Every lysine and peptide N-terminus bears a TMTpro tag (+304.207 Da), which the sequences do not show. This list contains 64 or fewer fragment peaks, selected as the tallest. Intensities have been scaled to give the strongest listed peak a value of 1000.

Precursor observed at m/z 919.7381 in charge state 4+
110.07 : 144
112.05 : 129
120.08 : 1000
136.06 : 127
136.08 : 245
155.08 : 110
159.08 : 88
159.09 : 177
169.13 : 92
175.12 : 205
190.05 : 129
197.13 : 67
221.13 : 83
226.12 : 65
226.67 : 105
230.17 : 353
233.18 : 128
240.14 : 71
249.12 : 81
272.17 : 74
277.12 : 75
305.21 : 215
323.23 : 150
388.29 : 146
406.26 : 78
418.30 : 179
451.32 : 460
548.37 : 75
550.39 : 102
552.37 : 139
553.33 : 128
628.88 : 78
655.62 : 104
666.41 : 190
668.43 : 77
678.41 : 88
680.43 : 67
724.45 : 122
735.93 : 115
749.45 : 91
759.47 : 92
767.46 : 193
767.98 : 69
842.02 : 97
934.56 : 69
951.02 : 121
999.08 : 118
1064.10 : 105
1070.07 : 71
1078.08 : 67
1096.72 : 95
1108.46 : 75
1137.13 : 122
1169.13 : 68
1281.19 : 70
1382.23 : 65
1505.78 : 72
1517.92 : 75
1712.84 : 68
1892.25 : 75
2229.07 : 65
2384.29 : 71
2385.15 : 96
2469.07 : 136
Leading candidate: TFITFSDDATFEEWFPQGRPPKVPVR (probable)
Modifications: only the fixed ones; Calculated mass: 3674.9382 Da; Precursor error: -4.1 ppm; Share of listed intensity explained: 36%; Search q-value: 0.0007; Taxon: Homo sapiens; Residues whose order the peaks leave open: F5-T10, F11-E12, W14-F15, P16-R19, P20-V25
What each peak is: 120.08 = imm(F), 159.09 = imm(W), 175.12 = y1, 305.21 = intact tag, 406.26 = b1, 553.33 = b2, 666.41 = b3, 749.45 = b4-H2O, 759.47 = y11-NH3^2, 767.46 = b4, 767.98 = y11^2, 934.56 = y13^2, 999.08 = y14^2, 1096.72 = y7, 1137.13 = y16^2, 1505.78 = y23^2, 1517.92 = y11-NH3

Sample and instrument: organism=Homo sapiens. Conditions of this sample: strain: LNCaP; material: nuclear lysate. The proteins were cleaved with trypsin. Instrument and fragmentation method: Orbitrap Exploris 480, HCD.